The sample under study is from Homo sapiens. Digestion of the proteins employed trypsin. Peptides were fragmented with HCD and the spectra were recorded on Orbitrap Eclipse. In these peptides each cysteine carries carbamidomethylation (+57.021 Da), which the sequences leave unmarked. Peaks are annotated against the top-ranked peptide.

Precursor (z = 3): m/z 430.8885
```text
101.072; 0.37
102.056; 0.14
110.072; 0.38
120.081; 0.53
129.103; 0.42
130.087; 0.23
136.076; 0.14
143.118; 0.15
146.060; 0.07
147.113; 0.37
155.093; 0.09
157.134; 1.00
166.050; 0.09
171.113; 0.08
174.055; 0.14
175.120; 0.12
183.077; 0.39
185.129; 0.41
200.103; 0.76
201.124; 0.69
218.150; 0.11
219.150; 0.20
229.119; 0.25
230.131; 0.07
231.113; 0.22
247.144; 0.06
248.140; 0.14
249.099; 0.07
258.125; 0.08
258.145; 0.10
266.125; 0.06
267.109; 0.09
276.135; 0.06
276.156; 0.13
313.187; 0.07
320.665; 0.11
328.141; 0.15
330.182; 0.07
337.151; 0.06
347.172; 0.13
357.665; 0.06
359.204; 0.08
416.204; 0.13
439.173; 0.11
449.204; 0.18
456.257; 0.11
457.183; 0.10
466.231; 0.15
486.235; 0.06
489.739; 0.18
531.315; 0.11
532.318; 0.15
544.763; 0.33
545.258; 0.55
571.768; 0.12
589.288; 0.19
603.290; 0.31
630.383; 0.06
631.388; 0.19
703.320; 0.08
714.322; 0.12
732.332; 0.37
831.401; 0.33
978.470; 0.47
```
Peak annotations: 101.072 is imm(Q), 102.056 is imm(E), 110.072 is imm(H), 120.081 is imm(F), 129.103 is y1-H2O, 130.087 is y1-NH3, 147.113 is y1, 157.134 is a2, 185.129 is b2, 200.103 is int AQ, 201.124 is int VE-CO, 219.150 is int FV-CO, 229.119 is int VE, 247.144 is int FV, 248.140 is int QF-CO, 249.099 is int EH-H2O, 258.145 is y2-H2O, 267.109 is int EH, 276.135 is int QF, 276.156 is y2, 313.187 is b3, 328.141 is int HW(kyn), 347.172 is int AQF, 357.665 is y5-H2O²⁺, 416.204 is y6²⁺, 439.173 is int EHW(kyn)-H2O, 449.204 is y3-NH3, 457.183 is int EHW(kyn), 466.231 is y3, 489.739 is y7²⁺, 544.763 is y8-H2O²⁺, 545.258 is y8-NH3²⁺, 589.288 is y9²⁺, 603.290 is y4, 714.322 is y5-H2O, 732.332 is y5, 831.401 is y6, 978.470 is y7
Plausible peptides:
- LAQFVEHW(kyn)EK [0.90]
Theoretical neutral mass: 1289.6404 Da | Precursor error: +2.5 ppm | Matched intensity: 77% | Protein: Spectrin alpha chain, erythrocytic 1 (SPTA1, P02549) | Location: 1794-1803 | Taxon: Homo sapiens | Order not shown by the fragments: none